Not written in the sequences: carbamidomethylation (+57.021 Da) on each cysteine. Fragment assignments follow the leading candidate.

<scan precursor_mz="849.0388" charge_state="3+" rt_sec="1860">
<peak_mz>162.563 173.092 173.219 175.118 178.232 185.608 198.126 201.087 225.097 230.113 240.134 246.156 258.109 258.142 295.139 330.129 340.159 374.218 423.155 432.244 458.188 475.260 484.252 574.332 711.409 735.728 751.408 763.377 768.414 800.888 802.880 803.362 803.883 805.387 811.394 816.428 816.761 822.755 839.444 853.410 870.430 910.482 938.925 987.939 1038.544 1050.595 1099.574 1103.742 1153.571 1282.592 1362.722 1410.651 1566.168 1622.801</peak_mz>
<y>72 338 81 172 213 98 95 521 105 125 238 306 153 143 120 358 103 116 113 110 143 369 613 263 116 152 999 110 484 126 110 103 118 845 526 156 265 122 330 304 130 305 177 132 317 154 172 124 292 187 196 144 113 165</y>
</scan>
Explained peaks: 175.12: y1, 246.16: y2, 374.22: y3, 475.26: y4, 574.33: y5, 768.41: y7, 839.44: y8, 910.48: y9, 1038.54: y10, 1153.57: y11, 1282.59: y12, 1410.65: y13, 811.39: y15^2+, 201.09: b2, 330.13: b3, 458.19: b5, 802.88: y15-17^2+, 938.93: y18-98^2+, 173.09: a2, 230.11: internal-TQ, 258.11: internal-QE, 340.16: internal-PNQ
Match: AEEAGIGDT[+79.9663]PNQEDQAAGHVTQAR
Confidence: confident
Alternatives: none close
Molecular formula: C99H158N33O44P
Monoisotopic mass: 2544.0878 Da
Matched intensity: 47%
Backbone bonds with an ion: 16 of 23
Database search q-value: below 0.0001
Neutral mass: 2544.095 Da

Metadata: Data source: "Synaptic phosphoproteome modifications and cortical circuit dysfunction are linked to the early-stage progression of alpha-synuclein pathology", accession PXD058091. The sample was prepared from Mus musculus. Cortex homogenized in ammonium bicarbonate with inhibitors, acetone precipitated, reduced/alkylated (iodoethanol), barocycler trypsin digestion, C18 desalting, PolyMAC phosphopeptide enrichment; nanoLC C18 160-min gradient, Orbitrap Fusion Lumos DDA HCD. Conditions of this sample: strain: C57; material: sensorimotor cortex homogenate; treatment: monomeric alpha-synuclein (control); time: 3 months post-injection; extract: phosphopeptide enrichment (PolyMAC). Proteins were cut into peptides with trypsin. Spectra were recorded on Orbitrap Fusion Lumos using HCD fragmentation.